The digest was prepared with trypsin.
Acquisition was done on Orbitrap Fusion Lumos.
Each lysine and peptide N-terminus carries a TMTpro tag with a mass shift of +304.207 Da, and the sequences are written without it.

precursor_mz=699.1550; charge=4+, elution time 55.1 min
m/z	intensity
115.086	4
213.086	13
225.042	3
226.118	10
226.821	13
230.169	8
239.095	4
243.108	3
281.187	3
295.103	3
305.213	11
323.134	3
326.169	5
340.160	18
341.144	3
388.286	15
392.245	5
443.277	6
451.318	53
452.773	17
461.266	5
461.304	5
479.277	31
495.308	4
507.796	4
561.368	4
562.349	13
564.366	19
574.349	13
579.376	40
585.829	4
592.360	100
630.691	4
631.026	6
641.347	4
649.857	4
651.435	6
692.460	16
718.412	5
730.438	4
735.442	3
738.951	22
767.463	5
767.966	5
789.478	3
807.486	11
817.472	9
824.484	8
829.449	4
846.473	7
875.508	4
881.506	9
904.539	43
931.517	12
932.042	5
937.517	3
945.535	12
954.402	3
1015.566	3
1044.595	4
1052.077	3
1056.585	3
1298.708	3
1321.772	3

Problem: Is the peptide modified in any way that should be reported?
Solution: No, none.

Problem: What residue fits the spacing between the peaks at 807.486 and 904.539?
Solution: The spacing comes out at 97.053. That corresponds to proline (P), residue mass 97.053.

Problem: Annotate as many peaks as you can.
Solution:
- 451.318: y1 +K
- 579.376: y2 +Q
- 692.460: y3 +I
- 807.486: y4 +D
- 904.539: y5 +P
- 452.773: y5²⁺
- 875.508: y10²⁺
- 932.042: y11²⁺ +I
- 392.245: b1 +S
- 479.277: b2 +S
- 592.360: b3 +I
- 817.472: b5 +PQ
- 931.517: b6 +N
- 1044.595: b7 +I
- 738.951: b8²⁺ +K
- 767.463: b9²⁺ +G
- 824.484: b10²⁺ +N
- 881.506: b11²⁺ +N
- 945.535: b12²⁺ +Q
- 561.368: y2-H2O
- 562.349: y2-NH3
- 789.478: y4-H2O
- 1015.566: y6-NH3
- 507.796: y6-H2O²⁺
- 461.266: b2-H2O
- 574.349: b3-H2O
- 730.438: b8-NH3²⁺
- 564.366: a3
- 213.086: int PD
- 226.118: int PQ
- 243.108: int QN
- 326.169: int PDI
- 340.160: int PQN
- 341.144: int QPD
- 718.412: int KGNN
- 305.213: intact tag
- 767.966: b9²⁺ iso1

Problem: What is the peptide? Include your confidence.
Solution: SSIPQNIKGNNQPDIQK
Conf.: 99%
Runners-up: none

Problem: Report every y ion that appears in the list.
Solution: y1, y2, y3, y4, y5, y10 and y11.

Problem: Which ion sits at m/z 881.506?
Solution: m/z 881.506 represents b11²⁺, namely the first 11 residues (SSIPQNIKGNN), charge 2+.

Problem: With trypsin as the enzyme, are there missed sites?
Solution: Uncut after K8; total 1.

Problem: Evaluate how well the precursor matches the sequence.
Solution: The computed m/z is 699.1564; the error is therefore -2.0 ppm.